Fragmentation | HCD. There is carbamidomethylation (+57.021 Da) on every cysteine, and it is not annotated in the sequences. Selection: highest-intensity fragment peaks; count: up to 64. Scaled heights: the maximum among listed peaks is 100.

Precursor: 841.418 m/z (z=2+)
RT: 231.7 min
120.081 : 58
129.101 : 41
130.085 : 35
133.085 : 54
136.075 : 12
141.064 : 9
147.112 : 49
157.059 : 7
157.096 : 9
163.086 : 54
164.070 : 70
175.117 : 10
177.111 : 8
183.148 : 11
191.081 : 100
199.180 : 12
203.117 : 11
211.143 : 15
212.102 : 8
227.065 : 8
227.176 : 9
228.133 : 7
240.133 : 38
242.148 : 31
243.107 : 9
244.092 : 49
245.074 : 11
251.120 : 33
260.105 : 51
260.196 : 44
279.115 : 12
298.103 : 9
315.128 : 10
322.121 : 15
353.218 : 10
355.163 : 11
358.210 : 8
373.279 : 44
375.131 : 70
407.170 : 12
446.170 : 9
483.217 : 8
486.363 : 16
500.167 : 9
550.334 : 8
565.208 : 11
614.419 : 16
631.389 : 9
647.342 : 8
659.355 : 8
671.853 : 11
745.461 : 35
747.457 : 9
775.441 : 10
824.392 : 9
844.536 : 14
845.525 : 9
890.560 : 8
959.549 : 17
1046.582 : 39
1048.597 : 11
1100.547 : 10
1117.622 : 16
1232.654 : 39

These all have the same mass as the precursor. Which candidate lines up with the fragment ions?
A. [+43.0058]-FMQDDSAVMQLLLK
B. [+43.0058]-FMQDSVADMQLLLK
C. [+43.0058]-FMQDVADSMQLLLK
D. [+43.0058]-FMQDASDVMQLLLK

Option: D; peptide: [+43.0058]-FMQDASDVMQLLLK.

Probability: 99%
Ions assigned: imm. F at 120.08, y1-H2O at 129.10, y1-NH3 at 130.09, y1 at 147.11, a1 at 163.09, b1 at 191.08, internal LL-CO at 199.18, internal LL at 227.18, internal QL at 242.15, internal QD at 244.09, internal MQ at 260.11, y2 at 260.20, internal QDA at 315.13, b2 at 322.12, y3 at 373.28, internal MQD at 375.13, internal MQDA at 446.17, y4 at 486.36, b4 at 565.21, y5 at 614.42, y12-H2O++ at 671.85, y6 at 745.46, y7 at 844.54, y8 at 959.55, y9 at 1046.58, y10 at 1117.62, y11 at 1232.65